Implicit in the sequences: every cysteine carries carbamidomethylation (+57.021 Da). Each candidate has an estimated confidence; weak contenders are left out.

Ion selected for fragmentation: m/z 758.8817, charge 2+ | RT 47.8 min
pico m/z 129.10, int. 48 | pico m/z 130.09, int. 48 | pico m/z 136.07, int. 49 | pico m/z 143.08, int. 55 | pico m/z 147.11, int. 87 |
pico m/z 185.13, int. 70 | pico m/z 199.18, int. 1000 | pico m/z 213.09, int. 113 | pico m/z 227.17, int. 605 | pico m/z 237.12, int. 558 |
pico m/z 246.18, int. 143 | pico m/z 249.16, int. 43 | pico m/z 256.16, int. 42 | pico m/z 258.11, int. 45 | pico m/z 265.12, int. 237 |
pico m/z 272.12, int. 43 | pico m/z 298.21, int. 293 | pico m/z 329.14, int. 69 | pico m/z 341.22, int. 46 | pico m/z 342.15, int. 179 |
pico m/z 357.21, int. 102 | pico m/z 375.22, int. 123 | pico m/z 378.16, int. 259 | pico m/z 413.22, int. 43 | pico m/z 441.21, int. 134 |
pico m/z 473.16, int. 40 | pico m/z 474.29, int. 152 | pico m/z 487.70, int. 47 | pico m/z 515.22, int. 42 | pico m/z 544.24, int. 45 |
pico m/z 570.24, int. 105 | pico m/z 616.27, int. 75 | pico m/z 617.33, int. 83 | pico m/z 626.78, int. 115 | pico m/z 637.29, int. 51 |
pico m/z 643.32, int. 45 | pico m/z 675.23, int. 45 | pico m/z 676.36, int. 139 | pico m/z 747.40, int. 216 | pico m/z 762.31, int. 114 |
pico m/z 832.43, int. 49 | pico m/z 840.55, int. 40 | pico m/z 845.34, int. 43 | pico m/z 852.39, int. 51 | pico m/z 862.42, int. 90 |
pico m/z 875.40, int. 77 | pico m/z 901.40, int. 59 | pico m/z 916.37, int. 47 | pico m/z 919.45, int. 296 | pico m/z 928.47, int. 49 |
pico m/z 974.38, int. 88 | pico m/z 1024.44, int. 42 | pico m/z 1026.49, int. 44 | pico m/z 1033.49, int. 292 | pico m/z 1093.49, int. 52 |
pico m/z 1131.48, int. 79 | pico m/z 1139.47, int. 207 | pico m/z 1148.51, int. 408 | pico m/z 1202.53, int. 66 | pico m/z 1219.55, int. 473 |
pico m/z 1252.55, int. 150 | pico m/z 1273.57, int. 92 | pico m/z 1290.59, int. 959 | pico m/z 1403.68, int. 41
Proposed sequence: IIAADNGDAW(ox)VEVK (90%)
Modified residues: oxidation on W10 | Monoisotopic mass: 1515.7569 Da | Matched intensity: 63% | Bonds covered: 13 of 13 | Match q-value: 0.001
Peak annotations: [(129.10, "y(1)-H2O"), (130.09, "y(1)-NH3"), (143.08, "internal AA"), (147.11, "y(1)"), (185.13, "internal IA"), (199.18, "a(2)"), (227.17, "b(2)"), (246.18, "y(2)"), (256.16, "internal IAA"), (258.11, "internal AAD"), (298.21, "b(3)"), (357.21, "y(3)-H2O"), (375.22, "y(3)"), (474.29, "y(4)"), (637.29, "y(12)-NH3^2"), (676.36, "y(5)"), (747.40, "y(6)"), (862.42, "y(7)"), (919.45, "y(8)"), (1033.49, "y(9)"), (1131.48, "y(10)-NH3"), (1148.51, "y(10)"), (1202.53, "y(11)-NH3"), (1219.55, "y(11)"), (1273.57, "y(12)-NH3"), (1290.59, "y(12)"), (1403.68, "y(13)")]

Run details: Proteolysis: trypsin. Precursors were fragmented using HCD; instrument: Orbitrap Fusion Lumos.